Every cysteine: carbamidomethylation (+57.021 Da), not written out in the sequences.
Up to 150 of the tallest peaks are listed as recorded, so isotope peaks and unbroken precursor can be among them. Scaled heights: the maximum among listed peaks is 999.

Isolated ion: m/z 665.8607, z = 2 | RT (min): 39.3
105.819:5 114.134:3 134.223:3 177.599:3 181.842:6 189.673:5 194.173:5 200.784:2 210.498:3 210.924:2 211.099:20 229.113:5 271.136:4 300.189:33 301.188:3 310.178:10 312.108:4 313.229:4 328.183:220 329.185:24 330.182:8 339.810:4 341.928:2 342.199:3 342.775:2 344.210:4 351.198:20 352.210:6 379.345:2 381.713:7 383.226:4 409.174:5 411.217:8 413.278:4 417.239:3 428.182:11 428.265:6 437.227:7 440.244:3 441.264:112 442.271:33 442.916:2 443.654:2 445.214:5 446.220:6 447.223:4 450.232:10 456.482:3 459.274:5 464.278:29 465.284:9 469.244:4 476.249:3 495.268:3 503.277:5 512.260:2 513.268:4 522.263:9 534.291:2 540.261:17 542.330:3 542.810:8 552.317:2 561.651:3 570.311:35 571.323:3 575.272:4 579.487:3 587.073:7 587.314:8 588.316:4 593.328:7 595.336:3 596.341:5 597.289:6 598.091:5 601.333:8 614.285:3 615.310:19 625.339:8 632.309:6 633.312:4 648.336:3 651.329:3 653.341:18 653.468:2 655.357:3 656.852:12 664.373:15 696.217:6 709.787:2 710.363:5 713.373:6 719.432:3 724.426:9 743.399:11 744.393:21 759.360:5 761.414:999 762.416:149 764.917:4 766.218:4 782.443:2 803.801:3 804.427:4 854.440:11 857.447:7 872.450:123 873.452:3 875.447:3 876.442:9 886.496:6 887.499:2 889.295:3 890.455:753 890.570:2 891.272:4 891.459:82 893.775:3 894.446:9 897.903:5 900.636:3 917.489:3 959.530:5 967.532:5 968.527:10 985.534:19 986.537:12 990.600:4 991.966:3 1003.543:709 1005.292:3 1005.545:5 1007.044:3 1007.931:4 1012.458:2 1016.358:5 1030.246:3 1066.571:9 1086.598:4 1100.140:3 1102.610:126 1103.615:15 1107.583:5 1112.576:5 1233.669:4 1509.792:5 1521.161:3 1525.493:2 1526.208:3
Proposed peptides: {"(+42.01)-SVVLEPAELGFK": "99%"}
Modifications: acetylation on the N-terminus
Formula: C62H99N13O19
Calculated mass: 1329.7180 Da
Explained intensity: 86%
Backbone bonds with an ion: 8 of 11
Protein: MSP domain-containing protein (PDIGIT_LOCUS11296, A0A9W4ULH9)
Position in protein: 2-13
Taxon: Periconia digitata
Precursor neutral mass: 1329.707 Da
Order not shown by the fragments: P6-A7, G10-K12
Assigned peaks:
351.198 → y3 +GFK
464.278 → y4 +L
593.328 → y5 +E
761.414 → y7 +PA
890.455 → y8 +E
1003.543 → y9 +L
1102.610 → y10 +V
601.333 → y11^2 +V
229.113 → b2 +(+42.01)-SV
328.183 → b3 +V
441.264 → b4 +L
570.311 → b5 +E
743.399 → y7-H2O
744.393 → y7-NH3
872.450 → y8-H2O
985.534 → y9-H2O
542.810 → y10-H2O^2
310.178 → b3-H2O
300.189 → a3
656.852 → precursor-H2O^2
342.199 → internal VLE
447.223 → internal ELGF
615.310 → internal PAELGF
329.185 → b3 isotope
442.271 → b4 isotope
465.284 → y4 isotope
762.416 → y7 isotope
873.452 → y8-H2O isotope
891.459 → y8 isotope
986.537 → y9-H2O isotope
1103.615 → y10 isotope

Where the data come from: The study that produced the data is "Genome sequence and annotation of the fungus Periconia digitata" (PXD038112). Species sampled: Periconia digitata. Sample conditions: strain: Y3 (CNCM I-4278); material: mycelium. Enzymatic digestion was performed using trypsin. Mass spectrometer used: timsTOF Pro.